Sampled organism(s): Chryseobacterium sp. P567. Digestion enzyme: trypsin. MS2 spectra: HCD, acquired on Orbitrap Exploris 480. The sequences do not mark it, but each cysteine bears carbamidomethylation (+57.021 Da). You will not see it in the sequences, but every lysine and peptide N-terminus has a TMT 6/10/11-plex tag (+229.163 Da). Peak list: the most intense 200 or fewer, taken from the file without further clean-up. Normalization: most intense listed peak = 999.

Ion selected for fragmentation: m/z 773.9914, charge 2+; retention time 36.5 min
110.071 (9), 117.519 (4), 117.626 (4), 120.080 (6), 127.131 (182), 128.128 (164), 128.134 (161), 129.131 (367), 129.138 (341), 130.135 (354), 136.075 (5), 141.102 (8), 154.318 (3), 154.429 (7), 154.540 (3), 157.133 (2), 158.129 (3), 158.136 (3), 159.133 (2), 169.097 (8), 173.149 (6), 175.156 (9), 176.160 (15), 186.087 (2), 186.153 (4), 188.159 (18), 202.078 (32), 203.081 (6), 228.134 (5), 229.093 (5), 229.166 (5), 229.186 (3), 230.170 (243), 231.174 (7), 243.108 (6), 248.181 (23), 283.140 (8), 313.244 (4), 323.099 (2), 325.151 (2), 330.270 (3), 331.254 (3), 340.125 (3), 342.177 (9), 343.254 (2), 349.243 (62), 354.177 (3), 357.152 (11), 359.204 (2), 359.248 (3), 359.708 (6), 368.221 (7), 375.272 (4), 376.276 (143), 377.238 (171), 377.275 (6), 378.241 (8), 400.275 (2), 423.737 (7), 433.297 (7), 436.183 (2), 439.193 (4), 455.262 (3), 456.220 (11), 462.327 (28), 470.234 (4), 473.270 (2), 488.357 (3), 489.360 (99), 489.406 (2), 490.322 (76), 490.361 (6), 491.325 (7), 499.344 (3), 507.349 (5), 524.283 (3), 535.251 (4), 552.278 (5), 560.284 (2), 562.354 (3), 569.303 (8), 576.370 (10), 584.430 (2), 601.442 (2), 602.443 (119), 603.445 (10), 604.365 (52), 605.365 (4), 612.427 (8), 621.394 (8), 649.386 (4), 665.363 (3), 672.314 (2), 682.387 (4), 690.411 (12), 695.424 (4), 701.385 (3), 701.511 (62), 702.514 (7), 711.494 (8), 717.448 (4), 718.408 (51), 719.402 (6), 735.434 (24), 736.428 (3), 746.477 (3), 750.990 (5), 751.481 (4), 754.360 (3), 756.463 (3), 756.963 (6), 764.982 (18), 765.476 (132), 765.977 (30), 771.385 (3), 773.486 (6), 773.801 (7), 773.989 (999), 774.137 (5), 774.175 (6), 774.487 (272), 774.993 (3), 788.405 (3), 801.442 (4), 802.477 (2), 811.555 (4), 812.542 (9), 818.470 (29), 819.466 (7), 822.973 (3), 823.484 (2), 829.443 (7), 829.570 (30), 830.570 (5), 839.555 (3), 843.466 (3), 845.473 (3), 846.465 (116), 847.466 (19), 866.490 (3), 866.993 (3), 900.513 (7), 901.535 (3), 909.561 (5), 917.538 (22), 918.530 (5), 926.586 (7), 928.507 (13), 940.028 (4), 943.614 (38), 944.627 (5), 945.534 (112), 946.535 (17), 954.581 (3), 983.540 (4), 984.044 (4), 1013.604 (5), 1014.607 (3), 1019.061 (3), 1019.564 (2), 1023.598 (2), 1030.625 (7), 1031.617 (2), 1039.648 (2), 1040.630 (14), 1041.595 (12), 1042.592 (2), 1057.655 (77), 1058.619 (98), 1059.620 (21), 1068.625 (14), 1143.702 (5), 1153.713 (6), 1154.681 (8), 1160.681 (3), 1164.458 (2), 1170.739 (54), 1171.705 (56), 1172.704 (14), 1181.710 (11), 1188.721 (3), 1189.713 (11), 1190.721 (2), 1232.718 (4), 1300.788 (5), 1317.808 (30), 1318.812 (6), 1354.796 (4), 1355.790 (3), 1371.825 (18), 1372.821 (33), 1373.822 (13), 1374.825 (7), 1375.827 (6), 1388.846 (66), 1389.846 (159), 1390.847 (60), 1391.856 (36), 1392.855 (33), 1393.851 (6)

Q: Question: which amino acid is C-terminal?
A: Lysine, written K.

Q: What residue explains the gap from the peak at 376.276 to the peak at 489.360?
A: The observed gap, 113.084, agrees with the residue mass of leucine or isoleucine (L/I), 113.084.

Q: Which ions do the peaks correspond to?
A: 120.080 is imm(F) | 127.131 is reporter | 128.128 is reporter | 128.134 is reporter | 129.131 is reporter | 129.138 is reporter | 130.135 is reporter | 228.134 is int. IN | 229.093 is int. NN | 230.170 is cleaved tag | 231.174 is cleaved tag M+1 | 243.108 is int. NQ | 342.177 is int. INN | 349.243 is a1 | 357.152 is int. NNQ | 359.248 is y1-17 | 376.276 is y1 | 377.238 is b1 | 377.275 is y1 M+1 | 378.241 is b1 M+1 | 455.262 is int. NQVL | 456.220 is int. NNQV | 462.327 is a2 | 470.234 is int. INNQ | 489.360 is y2 | 490.322 is b2 | 490.361 is y2 M+1 | 491.325 is b2 M+1 | 576.370 is a3 | 584.430 is y3-18 | 602.443 is y3 | 603.445 is y3 M+1 | 604.365 is b3 | 605.365 is b3 M+1 | 690.411 is a4 | 701.385 is b4-17 | 701.511 is y4 | 702.514 is y4 M+1 | 718.408 is b4 | 764.982 is parent-18^2 | 765.476 is parent-17^2 | 765.977 is parent-17^2 M+1 | 773.989 is parent^2 | 774.487 is parent^2 M+1 | 774.993 is parent^2 M+2 | 812.542 is y5-17 | 818.470 is a5 | 829.443 is b5-17 | 829.570 is y5 | 830.570 is y5 M+1 | 846.465 is b5 | 847.466 is b5 M+1 | 917.538 is a6 | 926.586 is y6-17 | 928.507 is b6-17 | 943.614 is y6 | 945.534 is b6 | 946.535 is b6 M+1 | 1030.625 is a7 | 1040.630 is y7-17 | 1041.595 is b7-17 | 1042.592 is b7-17 M+1 | 1057.655 is y7 | 1058.619 is b7 | 1059.620 is b7 M+1 | 1143.702 is a8 | 1154.681 is b8-17 | 1170.739 is y8 | 1171.705 is b8 | 1172.704 is b8 M+1

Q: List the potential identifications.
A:
1) FINNQVLIK: almost certain